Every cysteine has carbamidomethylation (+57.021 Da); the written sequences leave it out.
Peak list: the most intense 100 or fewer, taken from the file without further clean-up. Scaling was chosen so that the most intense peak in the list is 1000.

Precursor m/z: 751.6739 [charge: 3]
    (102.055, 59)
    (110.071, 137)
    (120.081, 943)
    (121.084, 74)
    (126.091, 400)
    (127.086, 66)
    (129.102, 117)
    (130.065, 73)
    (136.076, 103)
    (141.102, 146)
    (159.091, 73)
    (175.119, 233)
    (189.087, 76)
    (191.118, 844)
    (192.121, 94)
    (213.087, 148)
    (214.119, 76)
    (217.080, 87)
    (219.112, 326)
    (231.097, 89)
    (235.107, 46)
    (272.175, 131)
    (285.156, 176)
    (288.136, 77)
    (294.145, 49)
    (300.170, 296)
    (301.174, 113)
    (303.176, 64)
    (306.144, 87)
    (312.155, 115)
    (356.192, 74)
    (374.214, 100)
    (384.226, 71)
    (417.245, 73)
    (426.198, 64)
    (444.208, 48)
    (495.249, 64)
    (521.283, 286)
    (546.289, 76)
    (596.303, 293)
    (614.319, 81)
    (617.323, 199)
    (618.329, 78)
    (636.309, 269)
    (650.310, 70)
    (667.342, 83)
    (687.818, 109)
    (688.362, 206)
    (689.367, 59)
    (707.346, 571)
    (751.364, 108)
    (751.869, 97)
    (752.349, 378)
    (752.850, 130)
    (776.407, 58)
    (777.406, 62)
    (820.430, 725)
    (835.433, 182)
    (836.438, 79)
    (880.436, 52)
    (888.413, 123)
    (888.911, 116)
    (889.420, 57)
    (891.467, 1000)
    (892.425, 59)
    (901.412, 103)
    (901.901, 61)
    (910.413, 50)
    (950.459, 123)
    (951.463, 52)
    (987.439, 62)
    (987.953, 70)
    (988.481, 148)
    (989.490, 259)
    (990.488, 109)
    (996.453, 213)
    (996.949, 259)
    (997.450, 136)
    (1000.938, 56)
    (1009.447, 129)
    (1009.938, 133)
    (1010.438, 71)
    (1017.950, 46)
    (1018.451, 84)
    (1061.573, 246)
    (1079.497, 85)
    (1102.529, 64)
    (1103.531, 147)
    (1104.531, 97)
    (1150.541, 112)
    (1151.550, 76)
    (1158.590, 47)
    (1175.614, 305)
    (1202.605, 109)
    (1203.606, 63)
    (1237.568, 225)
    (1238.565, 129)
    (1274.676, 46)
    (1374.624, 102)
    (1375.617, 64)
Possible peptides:
- AFSEGTDK[Carbamyl]HSAEDFAAELER [favoured]
Precursor neutral mass: 2252.000 Da
Assigned peaks:
175.119  y1+ +R
417.245  y3+ +LE
546.289  y4+ +E
617.323  y5+ +A
688.362  y6+ +A
835.433  y7+ +F
950.459  y8+ +D
1079.497  y9+ +E
1150.541  y10+ +A
1237.568  y11+ +S
1374.624  y12+ +H
687.818  y12++
1017.950  y18++
219.112  b2+ +AF
306.144  b3+ +S
901.412  y16-NH3++
1009.447  y18-NH3++
288.136  b3-H2O+
191.118  a2+
102.055  imm. E
110.071  imm. H
120.081  imm. F
121.084  imm. F isotope
192.121  a2+ isotope
618.329  y5+ isotope
689.367  y6+ isotope
836.438  y7+ isotope
951.463  y8+ isotope
1018.451  y18++ isotope
1151.550  y10+ isotope
1238.565  y11+ isotope
1375.617  y12+ isotope

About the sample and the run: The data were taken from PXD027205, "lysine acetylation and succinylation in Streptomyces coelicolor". Organism(s): Streptomyces coelicolor. Mycelium from TSB with 50 mM glucose was lysed in urea buffer with deacetylase inhibitors, TCA-precipitated and trypsin-digested. Acetyl- or succinyl-lysine peptides were enriched with antibody beads and run by nanoLC-MS/MS, data-dependent top 20, on a Q Exactive Orbitrap. Experimental condition: strain: M145; material: mycelium cells; medium: TSB with 50 mM glucose; time: log phase, 2 days. Proteins were digested with trypsin. Mass spectrometer: Q Exactive HF-X. Fragmentation method: HCD.